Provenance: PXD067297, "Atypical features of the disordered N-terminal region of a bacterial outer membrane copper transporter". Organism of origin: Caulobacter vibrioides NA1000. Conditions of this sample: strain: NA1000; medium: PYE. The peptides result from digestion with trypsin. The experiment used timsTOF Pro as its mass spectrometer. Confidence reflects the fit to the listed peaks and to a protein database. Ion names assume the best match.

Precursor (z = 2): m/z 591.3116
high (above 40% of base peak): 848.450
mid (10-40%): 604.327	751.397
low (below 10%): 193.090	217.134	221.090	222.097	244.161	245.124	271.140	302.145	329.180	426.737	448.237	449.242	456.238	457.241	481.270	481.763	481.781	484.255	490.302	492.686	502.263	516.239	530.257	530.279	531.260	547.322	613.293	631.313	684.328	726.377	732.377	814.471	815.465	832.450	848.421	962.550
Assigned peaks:
- y4, 448.237
- y6 +GV, 604.327
- y7 +F, 751.397
- y8 +P, 848.450
- y9^2 +I, 481.270
- b2 +GY, 221.090
- y5-NH3, 530.279
- internal-PFGVE, 530.257
Call: GYIPFGVETAK [99%]
Modifications: none | Chemical formula: C56H84N12O16 | Mass error: -3.5 ppm | Bond coverage: 5 of 10 | Taxon: Caulobacter vibrioides | Order taken from the database: G1-Y2, G6-V7, E8-K11